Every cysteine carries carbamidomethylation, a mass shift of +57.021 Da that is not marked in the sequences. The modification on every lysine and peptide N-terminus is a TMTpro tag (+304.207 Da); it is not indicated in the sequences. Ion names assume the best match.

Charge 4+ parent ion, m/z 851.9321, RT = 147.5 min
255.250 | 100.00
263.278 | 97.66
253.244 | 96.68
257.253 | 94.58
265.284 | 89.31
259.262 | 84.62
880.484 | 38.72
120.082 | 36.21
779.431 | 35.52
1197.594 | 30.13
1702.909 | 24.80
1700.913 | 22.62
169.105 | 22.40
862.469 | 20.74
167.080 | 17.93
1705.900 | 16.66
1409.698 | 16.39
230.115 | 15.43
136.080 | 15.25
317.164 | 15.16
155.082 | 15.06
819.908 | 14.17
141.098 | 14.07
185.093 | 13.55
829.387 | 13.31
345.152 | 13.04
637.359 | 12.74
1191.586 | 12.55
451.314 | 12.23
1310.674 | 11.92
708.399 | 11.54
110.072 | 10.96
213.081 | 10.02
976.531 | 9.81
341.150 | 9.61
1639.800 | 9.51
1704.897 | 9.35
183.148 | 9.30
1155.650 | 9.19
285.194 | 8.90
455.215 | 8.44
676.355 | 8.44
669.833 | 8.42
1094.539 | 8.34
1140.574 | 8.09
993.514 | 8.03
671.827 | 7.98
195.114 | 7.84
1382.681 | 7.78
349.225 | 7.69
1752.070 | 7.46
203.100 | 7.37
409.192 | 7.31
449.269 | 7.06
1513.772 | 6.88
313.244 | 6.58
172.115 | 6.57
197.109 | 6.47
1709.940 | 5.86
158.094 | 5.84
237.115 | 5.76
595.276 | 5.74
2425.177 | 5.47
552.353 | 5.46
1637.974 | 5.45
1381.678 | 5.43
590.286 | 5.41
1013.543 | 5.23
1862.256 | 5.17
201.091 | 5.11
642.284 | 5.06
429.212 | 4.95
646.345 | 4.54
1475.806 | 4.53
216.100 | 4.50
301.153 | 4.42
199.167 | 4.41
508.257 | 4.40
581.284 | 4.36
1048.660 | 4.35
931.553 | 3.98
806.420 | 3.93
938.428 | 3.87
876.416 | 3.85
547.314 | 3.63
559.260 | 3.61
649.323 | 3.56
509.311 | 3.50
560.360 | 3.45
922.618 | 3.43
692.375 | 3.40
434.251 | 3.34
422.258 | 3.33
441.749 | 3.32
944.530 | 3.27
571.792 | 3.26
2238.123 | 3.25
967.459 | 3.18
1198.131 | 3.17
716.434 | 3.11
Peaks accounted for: 230.115 = y2, 301.153 = y3, 819.908 = y16²⁺, 509.311 = b2, 637.359 = b3, 708.399 = b4, 779.431 = b5, 880.484 = b6, 1140.574 = b8, 1197.594 = b9, 1310.674 = b10, 938.428 = y10-H2O, 1094.539 = y11-H2O, 862.469 = b6-H2O, 993.514 = b7-H2O, 120.082 = Imm-F
Candidates: {"FGQAATMEGIGAIGGTPPAFNRPAPGADFAPN": 0.90}
PTMs: only the fixed ones | Molecular formula: C146[13C]7H231N39[15N]2O45S | Calculated mass: 3403.6944 Da | Explained intensity: 18% | Bond coverage: 11 of 31 | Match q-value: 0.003 | From protein: Non-POU domain-containing octamer-binding protein (Nono, A0A8C2L8F1) | Protein positions: 436-467 | Residues the ladder does not order: F1-G2, M7-E8, G11-T16, P17-F29, P31-N32

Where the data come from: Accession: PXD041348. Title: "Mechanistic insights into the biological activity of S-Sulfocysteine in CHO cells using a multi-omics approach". Biological source: Cricetulus griseus. Sample details: run type: fraction series; strain: CHO-K1 GS; material: cells; extract: tryptic peptides, high pH reversed-phase fraction; fraction: fraction 3. The digest was prepared with trypsin. Spectra were acquired on timsTOF Pro.